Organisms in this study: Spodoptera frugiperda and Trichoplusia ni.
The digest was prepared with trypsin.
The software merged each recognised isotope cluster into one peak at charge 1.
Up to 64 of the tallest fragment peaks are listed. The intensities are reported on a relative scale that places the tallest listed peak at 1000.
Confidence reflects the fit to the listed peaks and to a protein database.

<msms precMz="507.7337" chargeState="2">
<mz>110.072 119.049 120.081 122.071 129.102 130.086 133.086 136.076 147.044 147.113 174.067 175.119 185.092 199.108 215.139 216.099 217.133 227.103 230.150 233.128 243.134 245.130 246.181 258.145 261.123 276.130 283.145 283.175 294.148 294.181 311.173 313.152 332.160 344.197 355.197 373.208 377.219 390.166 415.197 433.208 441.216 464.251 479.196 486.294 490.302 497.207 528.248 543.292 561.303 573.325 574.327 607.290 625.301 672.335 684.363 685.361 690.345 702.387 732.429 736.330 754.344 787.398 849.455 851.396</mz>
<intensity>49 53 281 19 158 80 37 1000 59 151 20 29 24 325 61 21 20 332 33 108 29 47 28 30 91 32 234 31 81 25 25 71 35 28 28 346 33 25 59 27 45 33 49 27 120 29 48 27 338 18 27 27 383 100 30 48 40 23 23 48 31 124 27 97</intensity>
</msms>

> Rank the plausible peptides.
YPEPSFM(+15.99)K (high, 90%); alternatively YPEPSYMK (very low, 10%)

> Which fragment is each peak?
120.081 (F immonium), 129.102 (y1-H2O), 130.086 (y1-NH3), 136.076 (Y immonium), 147.113 (y1), 185.092 (int(PS)), 199.108 (int(PE-CO)), 227.103 (int(PE)), 230.150 (y2-CH4SO), 233.128 (a2), 261.123 (b2), 294.148 (y2), 313.152 (y5++), 332.160 (int(PSF)), 377.219 (y3-CH4SO), 390.166 (b3), 441.216 (y3), 464.251 (y4-CH4SO), 479.196 (int(PSFM(+15.99))), 528.248 (y4), 561.303 (y5-CH4SO), 607.290 (y5-H2O), 625.301 (y5), 690.345 (y6-CH4SO), 736.330 (y6-H2O), 754.344 (y6), 787.398 (y7-CH4SO), 851.396 (y7)